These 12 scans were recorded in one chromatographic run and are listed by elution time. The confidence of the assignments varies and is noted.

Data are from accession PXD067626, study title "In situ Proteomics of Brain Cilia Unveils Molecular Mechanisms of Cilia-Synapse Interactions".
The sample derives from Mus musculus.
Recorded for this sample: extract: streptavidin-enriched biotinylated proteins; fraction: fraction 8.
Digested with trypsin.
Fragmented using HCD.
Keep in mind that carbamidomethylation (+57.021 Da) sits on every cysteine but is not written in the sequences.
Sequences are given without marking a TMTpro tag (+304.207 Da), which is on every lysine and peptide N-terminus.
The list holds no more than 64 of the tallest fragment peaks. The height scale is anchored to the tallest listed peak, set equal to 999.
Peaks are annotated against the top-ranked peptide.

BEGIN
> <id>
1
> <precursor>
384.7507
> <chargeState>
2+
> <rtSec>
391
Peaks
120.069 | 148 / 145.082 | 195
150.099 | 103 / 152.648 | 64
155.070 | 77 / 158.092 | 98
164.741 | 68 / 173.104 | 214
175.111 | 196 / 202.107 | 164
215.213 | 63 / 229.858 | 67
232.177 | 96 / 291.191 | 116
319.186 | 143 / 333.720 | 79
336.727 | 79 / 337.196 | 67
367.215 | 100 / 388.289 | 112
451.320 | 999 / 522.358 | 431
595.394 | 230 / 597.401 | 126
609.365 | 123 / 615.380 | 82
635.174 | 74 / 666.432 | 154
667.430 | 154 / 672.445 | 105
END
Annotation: -
Proposed sequence: no peptide assigned

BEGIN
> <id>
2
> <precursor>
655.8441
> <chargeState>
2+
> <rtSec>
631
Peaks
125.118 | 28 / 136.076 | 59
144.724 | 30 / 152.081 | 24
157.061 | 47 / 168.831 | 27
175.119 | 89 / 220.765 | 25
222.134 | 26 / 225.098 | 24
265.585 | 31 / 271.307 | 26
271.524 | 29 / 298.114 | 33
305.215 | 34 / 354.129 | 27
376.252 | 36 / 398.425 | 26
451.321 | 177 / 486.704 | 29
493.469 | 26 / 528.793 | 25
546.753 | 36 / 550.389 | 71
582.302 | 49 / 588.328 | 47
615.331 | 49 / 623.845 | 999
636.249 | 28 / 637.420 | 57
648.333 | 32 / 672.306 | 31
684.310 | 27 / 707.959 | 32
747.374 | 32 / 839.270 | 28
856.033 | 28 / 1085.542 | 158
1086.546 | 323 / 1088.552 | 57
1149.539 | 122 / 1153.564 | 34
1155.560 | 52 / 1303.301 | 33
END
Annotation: -
Proposed sequence: none found

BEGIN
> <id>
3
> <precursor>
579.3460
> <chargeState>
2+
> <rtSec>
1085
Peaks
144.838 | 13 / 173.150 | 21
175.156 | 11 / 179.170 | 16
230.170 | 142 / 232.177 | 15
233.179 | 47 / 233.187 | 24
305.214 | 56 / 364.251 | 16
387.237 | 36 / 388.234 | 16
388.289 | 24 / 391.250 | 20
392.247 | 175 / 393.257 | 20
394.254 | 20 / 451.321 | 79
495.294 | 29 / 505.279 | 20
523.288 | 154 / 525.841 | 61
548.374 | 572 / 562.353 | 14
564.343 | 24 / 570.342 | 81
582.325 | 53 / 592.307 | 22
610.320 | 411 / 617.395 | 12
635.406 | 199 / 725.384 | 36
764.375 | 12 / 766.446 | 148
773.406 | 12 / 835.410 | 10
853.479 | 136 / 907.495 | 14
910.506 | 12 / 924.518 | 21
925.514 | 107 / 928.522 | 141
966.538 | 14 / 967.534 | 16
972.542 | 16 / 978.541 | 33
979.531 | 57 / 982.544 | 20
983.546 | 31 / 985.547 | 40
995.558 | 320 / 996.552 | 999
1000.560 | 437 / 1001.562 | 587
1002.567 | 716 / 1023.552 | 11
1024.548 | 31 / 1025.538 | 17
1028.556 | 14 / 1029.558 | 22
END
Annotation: -
Proposed sequence: unassigned

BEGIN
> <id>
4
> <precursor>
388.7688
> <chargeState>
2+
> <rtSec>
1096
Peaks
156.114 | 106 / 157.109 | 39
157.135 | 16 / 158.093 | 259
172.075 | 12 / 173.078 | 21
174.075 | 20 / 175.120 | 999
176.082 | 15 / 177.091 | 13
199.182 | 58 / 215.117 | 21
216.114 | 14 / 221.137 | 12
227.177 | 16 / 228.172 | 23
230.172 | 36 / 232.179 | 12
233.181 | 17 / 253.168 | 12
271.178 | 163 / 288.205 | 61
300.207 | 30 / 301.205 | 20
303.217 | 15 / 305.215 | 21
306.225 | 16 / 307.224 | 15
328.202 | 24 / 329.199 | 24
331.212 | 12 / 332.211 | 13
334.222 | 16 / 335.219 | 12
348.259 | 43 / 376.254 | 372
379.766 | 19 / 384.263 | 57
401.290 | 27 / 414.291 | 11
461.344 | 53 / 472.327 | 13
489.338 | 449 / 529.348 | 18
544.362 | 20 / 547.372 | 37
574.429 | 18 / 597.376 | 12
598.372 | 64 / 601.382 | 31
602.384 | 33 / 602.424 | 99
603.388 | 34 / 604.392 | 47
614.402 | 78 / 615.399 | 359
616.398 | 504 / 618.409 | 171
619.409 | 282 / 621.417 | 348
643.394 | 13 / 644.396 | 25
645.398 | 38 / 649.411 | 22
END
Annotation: -
Proposed sequence: not identified

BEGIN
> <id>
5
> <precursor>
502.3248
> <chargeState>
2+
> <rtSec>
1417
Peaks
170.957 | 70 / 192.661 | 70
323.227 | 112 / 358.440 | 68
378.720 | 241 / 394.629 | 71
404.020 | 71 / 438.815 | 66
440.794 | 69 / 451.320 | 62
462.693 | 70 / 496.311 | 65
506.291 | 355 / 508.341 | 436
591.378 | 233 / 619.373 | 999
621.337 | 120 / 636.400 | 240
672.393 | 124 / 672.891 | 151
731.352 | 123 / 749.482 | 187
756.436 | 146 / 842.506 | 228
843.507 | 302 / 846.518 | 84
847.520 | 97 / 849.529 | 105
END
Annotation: -
Proposed sequence: no reliable match

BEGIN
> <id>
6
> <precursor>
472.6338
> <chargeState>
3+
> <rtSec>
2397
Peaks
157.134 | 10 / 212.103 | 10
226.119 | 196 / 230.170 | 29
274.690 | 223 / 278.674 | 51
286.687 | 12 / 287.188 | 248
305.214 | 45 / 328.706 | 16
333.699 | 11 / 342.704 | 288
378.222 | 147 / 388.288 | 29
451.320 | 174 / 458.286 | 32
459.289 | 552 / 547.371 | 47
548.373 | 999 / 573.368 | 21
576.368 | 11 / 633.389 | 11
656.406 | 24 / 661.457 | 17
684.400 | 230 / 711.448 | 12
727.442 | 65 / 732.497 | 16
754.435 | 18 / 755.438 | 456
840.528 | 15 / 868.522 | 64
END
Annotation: 548.37: y2; 459.29: b2; 755.44: b5; 684.40: b4; 274.69: y2^2+; 226.12: int. PQ; 451.32: y1; 727.44: a5; 868.52: b6; 305.21: tag ion; 656.41: a4; 661.46: y3; 732.50: y4; 840.53: a6
Proposed sequence: PGPQALPK, very likely
Calculated monoisotopic mass: 1414.8793 Da
Bonds covered: 5 of 7
Stretches of unproven order: P1-G2, P3-Q4

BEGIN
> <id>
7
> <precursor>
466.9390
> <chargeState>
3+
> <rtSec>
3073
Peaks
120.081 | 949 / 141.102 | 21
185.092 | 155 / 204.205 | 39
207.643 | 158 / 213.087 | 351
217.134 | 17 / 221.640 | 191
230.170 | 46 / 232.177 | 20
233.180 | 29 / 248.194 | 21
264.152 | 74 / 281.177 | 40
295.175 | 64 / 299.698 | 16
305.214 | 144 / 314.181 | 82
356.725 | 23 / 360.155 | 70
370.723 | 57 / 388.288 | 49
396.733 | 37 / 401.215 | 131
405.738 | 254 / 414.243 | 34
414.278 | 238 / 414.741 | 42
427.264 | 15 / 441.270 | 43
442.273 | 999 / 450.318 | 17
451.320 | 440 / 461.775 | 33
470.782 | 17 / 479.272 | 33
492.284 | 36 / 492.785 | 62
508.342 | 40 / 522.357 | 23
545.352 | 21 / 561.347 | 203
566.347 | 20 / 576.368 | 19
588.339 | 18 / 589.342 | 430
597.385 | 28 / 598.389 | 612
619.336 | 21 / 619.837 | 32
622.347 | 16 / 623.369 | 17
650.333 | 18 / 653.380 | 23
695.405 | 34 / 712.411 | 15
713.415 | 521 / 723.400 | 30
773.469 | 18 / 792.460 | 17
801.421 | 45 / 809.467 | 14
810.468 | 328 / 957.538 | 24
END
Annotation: -
Proposed sequence: no peptide assigned

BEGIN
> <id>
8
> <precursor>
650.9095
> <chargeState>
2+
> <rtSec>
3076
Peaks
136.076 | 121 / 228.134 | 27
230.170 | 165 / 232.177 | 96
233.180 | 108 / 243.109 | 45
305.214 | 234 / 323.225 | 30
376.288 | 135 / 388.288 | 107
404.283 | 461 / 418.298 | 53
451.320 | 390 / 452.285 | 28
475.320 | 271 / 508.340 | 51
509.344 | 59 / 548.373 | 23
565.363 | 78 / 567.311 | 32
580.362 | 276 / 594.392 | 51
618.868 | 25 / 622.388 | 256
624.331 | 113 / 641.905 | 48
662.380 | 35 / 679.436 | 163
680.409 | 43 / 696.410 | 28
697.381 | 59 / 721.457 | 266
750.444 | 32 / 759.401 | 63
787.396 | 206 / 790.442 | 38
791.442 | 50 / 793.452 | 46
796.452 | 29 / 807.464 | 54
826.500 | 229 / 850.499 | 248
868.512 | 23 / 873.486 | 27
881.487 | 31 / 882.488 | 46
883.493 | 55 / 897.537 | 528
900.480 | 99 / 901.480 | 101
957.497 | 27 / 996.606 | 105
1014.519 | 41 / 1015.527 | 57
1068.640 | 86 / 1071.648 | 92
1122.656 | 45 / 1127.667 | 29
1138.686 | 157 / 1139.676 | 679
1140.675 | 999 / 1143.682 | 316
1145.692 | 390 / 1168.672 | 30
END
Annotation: -
Proposed sequence: no confident match

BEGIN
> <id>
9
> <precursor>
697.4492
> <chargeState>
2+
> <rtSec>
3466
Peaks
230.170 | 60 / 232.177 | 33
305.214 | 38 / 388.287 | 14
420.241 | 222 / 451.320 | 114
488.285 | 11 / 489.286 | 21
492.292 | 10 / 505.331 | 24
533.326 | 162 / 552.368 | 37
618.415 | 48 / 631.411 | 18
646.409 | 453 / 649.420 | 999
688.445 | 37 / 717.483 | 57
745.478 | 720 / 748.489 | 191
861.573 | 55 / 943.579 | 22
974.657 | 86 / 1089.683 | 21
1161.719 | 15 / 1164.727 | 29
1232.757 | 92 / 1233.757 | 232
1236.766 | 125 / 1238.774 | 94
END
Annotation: 649.42: y3; 745.48: b4; 646.41: b3; 420.24: b1; 748.49: y4; 533.33: b2; 451.32: y1; 974.66: y6; 717.48: a4; 861.57: y5; 618.42: a3; 305.21: tag ion; 552.37: y2; 688.45: parent-H2O^2+; 505.33: a2; 943.58: b6; 631.41: y3-H2O
Proposed sequence: DLLVPTK, very likely
Calculated monoisotopic mass: 1392.8837 Da
Bonds covered: 6 of 6
Stretches of unproven order: none

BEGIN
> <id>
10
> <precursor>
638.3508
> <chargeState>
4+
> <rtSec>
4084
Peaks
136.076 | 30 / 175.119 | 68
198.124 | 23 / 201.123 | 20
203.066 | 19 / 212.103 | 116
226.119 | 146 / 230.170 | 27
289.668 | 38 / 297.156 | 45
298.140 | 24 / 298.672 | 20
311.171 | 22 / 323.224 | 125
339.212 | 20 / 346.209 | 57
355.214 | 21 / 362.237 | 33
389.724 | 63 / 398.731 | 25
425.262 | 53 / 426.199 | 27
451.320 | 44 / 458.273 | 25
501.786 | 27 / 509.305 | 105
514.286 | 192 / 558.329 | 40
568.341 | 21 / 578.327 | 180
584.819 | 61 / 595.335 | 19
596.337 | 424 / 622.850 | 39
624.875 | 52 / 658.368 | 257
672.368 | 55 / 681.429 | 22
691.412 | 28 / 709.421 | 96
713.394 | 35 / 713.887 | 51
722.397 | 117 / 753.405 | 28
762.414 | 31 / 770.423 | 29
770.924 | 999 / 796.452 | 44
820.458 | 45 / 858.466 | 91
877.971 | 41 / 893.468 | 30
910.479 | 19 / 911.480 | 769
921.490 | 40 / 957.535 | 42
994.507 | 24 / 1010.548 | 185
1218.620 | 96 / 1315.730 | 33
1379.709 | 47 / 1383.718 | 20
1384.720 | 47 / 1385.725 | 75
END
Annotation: -
Proposed sequence: unassigned

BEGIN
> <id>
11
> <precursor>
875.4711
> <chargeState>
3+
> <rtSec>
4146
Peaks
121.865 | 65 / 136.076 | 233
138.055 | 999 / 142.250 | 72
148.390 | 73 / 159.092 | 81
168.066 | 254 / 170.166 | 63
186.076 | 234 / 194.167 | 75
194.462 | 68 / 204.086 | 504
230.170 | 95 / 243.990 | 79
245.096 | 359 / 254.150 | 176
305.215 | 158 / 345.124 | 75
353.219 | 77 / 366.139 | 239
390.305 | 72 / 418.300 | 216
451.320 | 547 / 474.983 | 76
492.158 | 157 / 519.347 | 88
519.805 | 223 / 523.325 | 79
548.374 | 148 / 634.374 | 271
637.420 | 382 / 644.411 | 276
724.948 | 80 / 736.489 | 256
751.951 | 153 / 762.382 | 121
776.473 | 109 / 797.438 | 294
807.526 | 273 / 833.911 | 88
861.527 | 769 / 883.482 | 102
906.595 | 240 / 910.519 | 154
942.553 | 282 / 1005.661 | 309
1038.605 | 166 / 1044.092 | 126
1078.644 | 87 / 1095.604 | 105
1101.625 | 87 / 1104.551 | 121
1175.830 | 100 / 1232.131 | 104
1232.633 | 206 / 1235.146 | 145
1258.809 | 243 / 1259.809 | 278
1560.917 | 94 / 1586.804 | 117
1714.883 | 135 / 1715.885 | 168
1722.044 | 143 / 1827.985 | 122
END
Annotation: 451.32: y1; 797.44: b4; 634.37: b3; 136.08: Y immonium; 519.81: y6^2+; 418.30: b1; 1715.89: y12 M+1; 1038.61: y6; 305.22: tag ion; 910.52: b5; 548.37: y2; 1714.88: y12; 1827.99: y13; 1586.80: b11; 1095.60: b7; 519.35: b2; 390.31: a1
Proposed sequence: LTDYINANYVDGYNRPK, very likely
Calculated monoisotopic mass: 2623.3891 Da
Bonds covered: 9 of 16
Stretches of unproven order: N6-A7, N8-D11, G12-R15

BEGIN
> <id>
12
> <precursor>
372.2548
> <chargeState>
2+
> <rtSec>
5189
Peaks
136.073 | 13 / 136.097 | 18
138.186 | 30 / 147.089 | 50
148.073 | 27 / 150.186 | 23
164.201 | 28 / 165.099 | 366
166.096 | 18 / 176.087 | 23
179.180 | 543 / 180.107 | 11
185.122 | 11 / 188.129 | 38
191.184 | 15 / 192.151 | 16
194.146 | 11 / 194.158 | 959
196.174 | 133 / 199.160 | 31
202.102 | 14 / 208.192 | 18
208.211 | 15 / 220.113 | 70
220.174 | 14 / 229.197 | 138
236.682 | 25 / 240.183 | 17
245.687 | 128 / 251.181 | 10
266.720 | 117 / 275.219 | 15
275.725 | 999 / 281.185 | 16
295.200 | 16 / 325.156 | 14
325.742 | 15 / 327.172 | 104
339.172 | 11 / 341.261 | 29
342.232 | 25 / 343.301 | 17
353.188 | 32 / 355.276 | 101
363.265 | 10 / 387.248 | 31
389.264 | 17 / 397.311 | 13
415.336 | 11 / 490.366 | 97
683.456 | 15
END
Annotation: -
Proposed sequence: not identified